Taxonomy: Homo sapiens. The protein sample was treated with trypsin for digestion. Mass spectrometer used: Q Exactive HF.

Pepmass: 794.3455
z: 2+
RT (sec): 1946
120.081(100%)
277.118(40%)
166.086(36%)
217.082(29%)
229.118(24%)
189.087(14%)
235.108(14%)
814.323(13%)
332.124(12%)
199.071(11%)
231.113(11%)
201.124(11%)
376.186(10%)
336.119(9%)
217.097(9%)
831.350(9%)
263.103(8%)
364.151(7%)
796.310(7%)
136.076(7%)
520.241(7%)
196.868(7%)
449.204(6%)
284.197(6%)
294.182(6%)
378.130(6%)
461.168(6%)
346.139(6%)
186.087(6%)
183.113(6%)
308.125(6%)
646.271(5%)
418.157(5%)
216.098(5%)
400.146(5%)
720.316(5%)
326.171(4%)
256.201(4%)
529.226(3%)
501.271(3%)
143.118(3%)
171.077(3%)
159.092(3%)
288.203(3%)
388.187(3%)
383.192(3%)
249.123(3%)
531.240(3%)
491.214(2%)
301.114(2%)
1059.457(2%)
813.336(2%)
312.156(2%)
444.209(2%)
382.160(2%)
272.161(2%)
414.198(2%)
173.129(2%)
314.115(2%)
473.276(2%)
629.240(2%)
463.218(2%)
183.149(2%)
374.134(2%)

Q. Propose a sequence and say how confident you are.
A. LDTNSDGQLDFSEF
Confidence: confident

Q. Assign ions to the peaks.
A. {"imm(F)": 120.081, "y_1": 166.086, "internal GQ": 186.087, "internal DT-CO": 189.087, "internal DT-H2O": 199.071, "a_2": 201.124, "internal TN": 216.098, "internal DT": 217.082, "internal FS-H2O": 217.097, "b_2": 229.118, "internal FS": 235.108, "internal DF": 263.103, "y_2-H2O": 277.118, "internal DGQ": 301.114, "b_3-H2O": 312.156, "y_3-H2O": 364.151, "internal NSDG": 374.134, "internal LDF": 376.186, "y_3": 382.160, "internal DGQL": 414.198, "internal DTNS": 418.157, "b_4": 444.209, "internal LDFS": 463.218, "y_4": 529.226, "b_5": 531.240, "b_6-NH3": 629.240, "b_6": 646.271, "b_8-H2O": 813.336, "b_8-NH3": 814.323, "b_8": 831.350, "b_10": 1059.457}

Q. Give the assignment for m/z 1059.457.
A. m/z 1059.457 = b_10; the first 10 residues (LDTNSDGQLD), charge 1+.

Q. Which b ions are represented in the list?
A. b2, b4, b5, b6, b8 and b10.

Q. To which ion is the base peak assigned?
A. m/z 120.081 = imm(F); the immonium ion of phenylalanine.